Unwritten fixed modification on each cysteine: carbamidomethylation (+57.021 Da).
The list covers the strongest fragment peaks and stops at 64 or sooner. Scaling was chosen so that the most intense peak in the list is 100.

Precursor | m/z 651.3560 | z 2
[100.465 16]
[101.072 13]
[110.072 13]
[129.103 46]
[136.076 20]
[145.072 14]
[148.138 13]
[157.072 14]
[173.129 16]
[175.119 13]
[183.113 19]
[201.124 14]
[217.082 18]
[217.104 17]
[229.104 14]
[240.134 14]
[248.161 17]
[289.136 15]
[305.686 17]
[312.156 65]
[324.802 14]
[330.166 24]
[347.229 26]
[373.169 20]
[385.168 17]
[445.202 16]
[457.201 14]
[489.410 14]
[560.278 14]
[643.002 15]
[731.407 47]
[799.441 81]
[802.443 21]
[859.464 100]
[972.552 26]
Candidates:
1) ISELGAGNGGVVTK 0.99
Molecular formula: C55H96N16O20; Monoisotopic mass: 1300.6987 Da; Error: -0.9 ppm; Bond coverage: 7 of 13; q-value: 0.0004; Protein match: Dual specificity mitogen-activated protein kinase kinase 2 (Map2k2, Q63932); Location: 75-88; Species: Mus musculus
Fragment annotation:
[100.465 16] <n/a>
[101.072 13] <n/a>
[110.072 13] <n/a>
[129.103 46] <y1-H2O+>
[136.076 20] <n/a>
[145.072 14] <n/a>
[148.138 13] <n/a>
[157.072 14] <n/a>
[173.129 16] <a2+>
[175.119 13] <n/a>
[183.113 19] <b2-H2O+>
[201.124 14] <b2+>
[217.082 18] <int SE>
[217.104 17] <n/a>
[229.104 14] <n/a>
[240.134 14] <n/a>
[248.161 17] <y2+>
[289.136 15] <n/a>
[305.686 17] <n/a>
[312.156 65] <b3-H2O+>
[324.802 14] <n/a>
[330.166 24] <b3+>
[347.229 26] <y3+>
[373.169 20] <n/a>
[385.168 17] <n/a>
[445.202 16] <n/a>
[457.201 14] <n/a>
[489.410 14] <n/a>
[560.278 14] <n/a>
[643.002 15] <n/a>
[731.407 47] <y8+>
[799.441 81] <n/a>
[802.443 21] <y9+>
[859.464 100] <y10+>
[972.552 26] <y11+>

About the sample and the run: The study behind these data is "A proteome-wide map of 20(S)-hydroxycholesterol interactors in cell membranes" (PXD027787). Sample organism: Mus musculus. Sample details: strain: NIH3T3; material: cell lysate; extract: biotinylated 20(S)-hydroxycholesterol probe pulldown. The digestion used trypsin. Frag. method: HCD.